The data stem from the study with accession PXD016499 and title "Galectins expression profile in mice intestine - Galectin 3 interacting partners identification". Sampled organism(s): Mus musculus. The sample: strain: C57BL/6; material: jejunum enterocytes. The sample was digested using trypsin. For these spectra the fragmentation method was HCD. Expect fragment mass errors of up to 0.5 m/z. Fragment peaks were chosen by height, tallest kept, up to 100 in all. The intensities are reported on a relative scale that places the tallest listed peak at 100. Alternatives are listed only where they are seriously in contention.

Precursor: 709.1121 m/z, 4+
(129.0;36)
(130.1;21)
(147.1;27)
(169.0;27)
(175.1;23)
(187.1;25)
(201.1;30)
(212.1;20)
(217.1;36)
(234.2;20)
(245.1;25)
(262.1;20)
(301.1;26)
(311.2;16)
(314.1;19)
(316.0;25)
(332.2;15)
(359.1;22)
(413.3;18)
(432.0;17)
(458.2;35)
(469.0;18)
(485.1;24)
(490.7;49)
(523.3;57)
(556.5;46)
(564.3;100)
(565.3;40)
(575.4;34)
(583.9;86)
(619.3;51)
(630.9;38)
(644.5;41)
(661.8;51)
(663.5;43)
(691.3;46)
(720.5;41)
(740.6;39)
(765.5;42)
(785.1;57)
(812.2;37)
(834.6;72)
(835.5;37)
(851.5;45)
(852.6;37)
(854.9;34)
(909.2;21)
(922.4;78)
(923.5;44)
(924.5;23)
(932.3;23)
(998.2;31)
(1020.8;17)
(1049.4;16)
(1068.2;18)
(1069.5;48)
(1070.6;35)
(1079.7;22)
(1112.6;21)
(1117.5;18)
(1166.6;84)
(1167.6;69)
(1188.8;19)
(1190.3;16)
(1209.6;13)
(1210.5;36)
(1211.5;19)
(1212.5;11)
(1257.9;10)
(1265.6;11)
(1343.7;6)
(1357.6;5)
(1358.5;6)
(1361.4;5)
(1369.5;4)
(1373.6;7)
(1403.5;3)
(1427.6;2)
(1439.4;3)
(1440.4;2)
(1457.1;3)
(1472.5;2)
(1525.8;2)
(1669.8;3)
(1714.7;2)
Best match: VPNFPADETKGFHQVPFASTVFIER (0.99)
PTMs: none; Error: -1.5 ppm; Bonds covered: 12 of 24; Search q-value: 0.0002; Protein match: Glutamine--tRNA ligase (Qars1, Q8BML9); Position in protein: 592-616; Taxon: Mus musculus; Stretches of unproven order: V1-N3, P5-T9, K10-Q14, S19-T20, I23-E24
Identified fragments:
564.3,y4
583.9,y10++
1166.6,y10
922.4,y8
834.6,b15++
1167.6,y10 13C
785.1,b14++
661.8,b18+++
1069.5,y9
851.5,y7
923.5,y8 13C
663.5,y5
565.3,y4 13C
1070.6,y9 13C
458.2,b4
169.0,a2
932.3,y16++
175.1,y1
1188.8,y21++
311.2,b3
332.2,y5++
1209.6,b22++
1265.6,y11 or b23++